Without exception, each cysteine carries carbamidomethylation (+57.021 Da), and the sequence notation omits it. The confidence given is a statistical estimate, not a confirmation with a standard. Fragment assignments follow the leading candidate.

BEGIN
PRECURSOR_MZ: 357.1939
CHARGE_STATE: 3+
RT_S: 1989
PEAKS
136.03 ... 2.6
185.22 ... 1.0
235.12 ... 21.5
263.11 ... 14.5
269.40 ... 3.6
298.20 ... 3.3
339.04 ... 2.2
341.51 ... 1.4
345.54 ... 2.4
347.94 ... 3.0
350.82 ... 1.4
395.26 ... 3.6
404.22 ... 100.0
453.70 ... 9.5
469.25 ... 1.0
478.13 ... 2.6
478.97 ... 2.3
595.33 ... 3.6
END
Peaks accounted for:
185.22,y1
595.33,y5
298.20,y5^2
404.22,y7^2
453.70,y8^2
263.11,b2
395.26,y7-18^2
235.12,a2
First choice: YVVIGHSER[Label:13C(6)15N(4)] - 0.99
Modifications: a heavy SILAC label on R9 | Molecular formula: C41[13C]6H74N10[15N]4O14 | Calculated monoisotopic mass: 1068.5592 Da | Precursor error: +0.7 ppm | Bond coverage: 4 of 8 | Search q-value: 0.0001 | Source protein: Triosephosphate isomerase (tpiA, A6QF83) | Species: Staphylococcus aureus

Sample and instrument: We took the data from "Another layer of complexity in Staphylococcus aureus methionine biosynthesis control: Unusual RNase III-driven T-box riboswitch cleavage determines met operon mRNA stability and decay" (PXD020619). Sample: Staphylococcus aureus subsp. aureus str. Newman. The sample was digested using trypsin. The technique used to fragment the peptides was CID. Expect fragment mass errors of up to 0.5 m/z.